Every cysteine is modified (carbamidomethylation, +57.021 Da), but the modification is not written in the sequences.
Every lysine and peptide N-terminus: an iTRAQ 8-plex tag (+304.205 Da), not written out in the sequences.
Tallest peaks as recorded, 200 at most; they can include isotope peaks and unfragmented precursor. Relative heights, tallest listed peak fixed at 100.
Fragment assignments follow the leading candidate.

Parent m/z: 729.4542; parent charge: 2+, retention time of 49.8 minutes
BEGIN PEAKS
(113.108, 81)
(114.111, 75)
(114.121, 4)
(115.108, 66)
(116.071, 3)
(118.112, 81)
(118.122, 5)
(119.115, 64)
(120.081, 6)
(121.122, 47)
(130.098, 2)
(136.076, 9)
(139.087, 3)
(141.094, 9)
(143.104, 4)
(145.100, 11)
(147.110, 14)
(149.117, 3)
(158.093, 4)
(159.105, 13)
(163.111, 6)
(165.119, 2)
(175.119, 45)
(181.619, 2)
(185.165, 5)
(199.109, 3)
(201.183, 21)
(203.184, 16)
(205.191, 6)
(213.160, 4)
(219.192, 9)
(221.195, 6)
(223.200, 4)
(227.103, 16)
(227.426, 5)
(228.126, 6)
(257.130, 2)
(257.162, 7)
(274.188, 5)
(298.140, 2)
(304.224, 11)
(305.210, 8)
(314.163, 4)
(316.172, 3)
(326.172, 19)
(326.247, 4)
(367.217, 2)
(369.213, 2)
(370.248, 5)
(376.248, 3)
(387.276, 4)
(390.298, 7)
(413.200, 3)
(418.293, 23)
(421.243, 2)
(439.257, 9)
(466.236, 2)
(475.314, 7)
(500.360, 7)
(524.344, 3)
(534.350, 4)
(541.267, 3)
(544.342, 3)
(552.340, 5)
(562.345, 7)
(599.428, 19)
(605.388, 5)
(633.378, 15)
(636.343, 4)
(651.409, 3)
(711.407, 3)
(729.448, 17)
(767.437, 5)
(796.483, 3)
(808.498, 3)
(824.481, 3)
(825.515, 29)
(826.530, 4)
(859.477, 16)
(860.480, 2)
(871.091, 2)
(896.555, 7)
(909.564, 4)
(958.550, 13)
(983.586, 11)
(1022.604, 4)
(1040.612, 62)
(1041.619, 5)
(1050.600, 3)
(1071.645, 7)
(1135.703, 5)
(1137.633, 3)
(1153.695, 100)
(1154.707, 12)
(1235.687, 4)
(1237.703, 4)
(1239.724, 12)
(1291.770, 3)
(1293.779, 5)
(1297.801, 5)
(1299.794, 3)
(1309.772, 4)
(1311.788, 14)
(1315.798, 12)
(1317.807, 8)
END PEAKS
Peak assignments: 175.119 is y1 | 274.188 is y2 | 387.276 is y3 | 500.360 is y4 | 599.428 is y5 | 825.515 is y7 | 896.555 is y8 | 983.586 is y9 | 1040.612 is y10 | 418.293 is b1 | 475.314 is b2 | 562.345 is b3 | 633.378 is b4 | 859.477 is b6 | 958.550 is b7 | 1071.645 is b8 | 158.093 is y1-NH3 | 257.162 is y2-NH3 | 370.248 is y3-NH3 | 808.498 is y7-NH3 | 1022.604 is y10-H2O | 544.342 is b3-H2O | 390.298 is a1 | 534.350 is a3 | 605.388 is a4 | 729.448 is precursor^2 | 298.140 is APE internal | 326.172 is PEV internal | 439.257 is PEVL internal | 552.340 is PEVLL internal | 651.409 is PEVLLV internal | 305.210 is intact tag | 113.108 is tag reporter | 114.111 is tag reporter | 114.121 is tag reporter | 115.108 is tag reporter | 118.112 is tag reporter | 118.122 is tag reporter | 119.115 is tag reporter | 121.122 is tag reporter | 860.480 is b6+i | 1041.619 is y10+i
Top candidate: LGSAPEVLLVR
Probability correct: 0.99
Precursor mass error: +1.3 ppm | Cleavages seen: 9 of 10 | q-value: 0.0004 | Precursor neutral mass: 1456.894 Da

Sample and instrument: The sample is from Capra hircus. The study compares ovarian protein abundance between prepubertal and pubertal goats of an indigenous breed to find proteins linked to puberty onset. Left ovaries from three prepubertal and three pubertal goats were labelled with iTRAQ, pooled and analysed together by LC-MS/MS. Conditions of this sample: strain: Anhui white goat; material: ovary; itraq mix: prepubertal and pubertal ovaries. Protease: trypsin. The mass spectrometer used for acquisition was Q Exactive HF.